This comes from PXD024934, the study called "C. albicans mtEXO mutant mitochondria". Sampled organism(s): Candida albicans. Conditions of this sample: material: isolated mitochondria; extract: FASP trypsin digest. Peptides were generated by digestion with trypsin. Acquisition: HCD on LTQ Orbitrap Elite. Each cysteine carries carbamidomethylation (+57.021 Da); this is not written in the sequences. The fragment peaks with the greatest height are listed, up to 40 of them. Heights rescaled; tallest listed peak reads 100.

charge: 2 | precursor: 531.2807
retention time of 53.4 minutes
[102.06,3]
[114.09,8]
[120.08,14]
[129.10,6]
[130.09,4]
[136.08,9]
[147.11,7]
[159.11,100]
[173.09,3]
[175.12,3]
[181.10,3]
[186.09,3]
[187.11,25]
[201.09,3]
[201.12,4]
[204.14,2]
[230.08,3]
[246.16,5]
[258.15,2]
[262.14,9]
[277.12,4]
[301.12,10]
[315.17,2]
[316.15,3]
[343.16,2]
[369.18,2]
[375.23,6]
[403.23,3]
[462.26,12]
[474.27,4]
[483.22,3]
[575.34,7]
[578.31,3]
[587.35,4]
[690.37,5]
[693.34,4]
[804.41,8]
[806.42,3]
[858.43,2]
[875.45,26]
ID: SVANDLSLDK (99%)
PTMs: none
Chemical formula: C44H76N12O18
Calculated mass: 1060.5401 Da
Matched intensity: 74%
From protein: ATP synthase subunit 5, mitochondrial (ATP5, Q5A7P7)
Location: 84-93
Organism: Candida albicans
Precursor neutral mass: 1060.547 Da
Order not fixed by the main ion series: S1-V2
Peak annotations: y_1-18 = 129.10; y_1-17 = 130.09; y_1 = 147.11; a_2 = 159.11; internal-AN = 186.09; b_2 = 187.11; internal-LS = 201.12; internal-ND = 230.08; b_3 = 258.15; y_2 = 262.14; internal-AND = 301.12; internal-DLS = 316.15; internal-NDL = 343.16; y_3 = 375.23; y_4 = 462.26; y_5 = 575.34; y_6 = 690.37; y_7 = 804.41; y_8-17 = 858.43; y_8 = 875.45